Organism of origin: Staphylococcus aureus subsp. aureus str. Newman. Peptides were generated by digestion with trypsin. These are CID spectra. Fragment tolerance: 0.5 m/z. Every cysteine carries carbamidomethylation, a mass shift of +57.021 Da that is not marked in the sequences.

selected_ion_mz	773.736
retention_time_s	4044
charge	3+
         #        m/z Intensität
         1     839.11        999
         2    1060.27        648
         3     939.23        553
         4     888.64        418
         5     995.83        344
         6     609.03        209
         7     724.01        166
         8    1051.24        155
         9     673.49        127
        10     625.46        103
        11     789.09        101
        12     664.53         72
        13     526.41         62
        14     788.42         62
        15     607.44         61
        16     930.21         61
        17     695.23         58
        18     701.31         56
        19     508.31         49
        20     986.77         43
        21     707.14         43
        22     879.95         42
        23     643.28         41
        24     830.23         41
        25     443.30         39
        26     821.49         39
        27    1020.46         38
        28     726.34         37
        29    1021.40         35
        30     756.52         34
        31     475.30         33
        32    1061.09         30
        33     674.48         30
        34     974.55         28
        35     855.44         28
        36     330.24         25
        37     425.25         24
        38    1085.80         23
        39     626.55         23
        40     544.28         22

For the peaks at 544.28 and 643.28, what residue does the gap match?
It works out to 99.00, which fits valine (V) (residue mass 99.07).

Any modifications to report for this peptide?
Nope.

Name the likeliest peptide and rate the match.
TVELTVTETEPGIKGDTATGATK
Reliability: very high

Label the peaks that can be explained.
839.11 y17++, 1060.27 y21++, 939.23 y19++, 888.64 y18++, 995.83 y20++, 609.03 y13++, 724.01 y15++, 1051.24 y21-H2O++, 673.49 y14++, 625.46 b6-H2O, 788.42 y16++, 643.28 b6, 443.30 b4, 821.49 y9, 726.34 b7-H2O, 475.30 y10++, 974.55 b9, 855.44 b8-H2O, 330.24 b3, 425.25 b4-H2O, 626.55 b6-H2O M+1, 544.28 b5

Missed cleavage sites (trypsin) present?
Cleavage was missed after K14, for a total of 1.

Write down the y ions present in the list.
y9, y10, y13, y14, y15, y16, y17, y18, y19, y20 and y21.